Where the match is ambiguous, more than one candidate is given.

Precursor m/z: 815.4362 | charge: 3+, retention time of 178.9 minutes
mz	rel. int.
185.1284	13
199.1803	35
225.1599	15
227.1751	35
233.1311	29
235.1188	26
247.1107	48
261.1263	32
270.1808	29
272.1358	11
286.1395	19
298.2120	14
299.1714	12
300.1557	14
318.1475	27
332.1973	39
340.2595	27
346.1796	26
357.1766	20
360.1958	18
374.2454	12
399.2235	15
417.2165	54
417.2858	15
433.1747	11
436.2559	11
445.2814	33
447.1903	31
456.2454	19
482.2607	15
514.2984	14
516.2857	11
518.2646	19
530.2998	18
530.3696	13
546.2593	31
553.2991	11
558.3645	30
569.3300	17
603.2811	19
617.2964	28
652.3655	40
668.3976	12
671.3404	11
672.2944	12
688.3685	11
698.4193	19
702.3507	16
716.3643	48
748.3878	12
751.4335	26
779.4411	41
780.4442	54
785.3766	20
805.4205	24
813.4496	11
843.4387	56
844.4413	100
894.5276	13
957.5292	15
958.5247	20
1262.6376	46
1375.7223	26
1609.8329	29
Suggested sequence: IGVAAIYFPHISNFTDLAPLER
Match probability: 0.90
Could also be: nothing close
Modified residues: none
Error: -1.3 ppm
Cleavages seen: 7 of 21
Organism: Chlorobaculum tepidum
Order not fixed by the main ion series: I1-V3, A4-F8, P9-H10, S12-T15, L17-A18, P19-R22
Ion assignments: y4 at 514.2984; y6 at 698.4193; y7 at 813.4496; y11 at 1262.6376; y12 at 1375.7223; y12^2 at 688.3685; y14 at 1609.8329; y14^2 at 805.4205; b3 at 270.1808; y13-NH3^2 at 748.3878

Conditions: Sample organism: Chlorobaculum tepidum TLS. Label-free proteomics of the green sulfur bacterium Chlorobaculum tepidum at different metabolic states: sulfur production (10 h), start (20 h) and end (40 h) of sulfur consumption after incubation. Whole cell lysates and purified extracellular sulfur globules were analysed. Recorded for this sample: material: whole cell lysate; time: 40 hours post incubation. Digestion of the proteins employed trypsin. MS/MS fragmentation: HCD.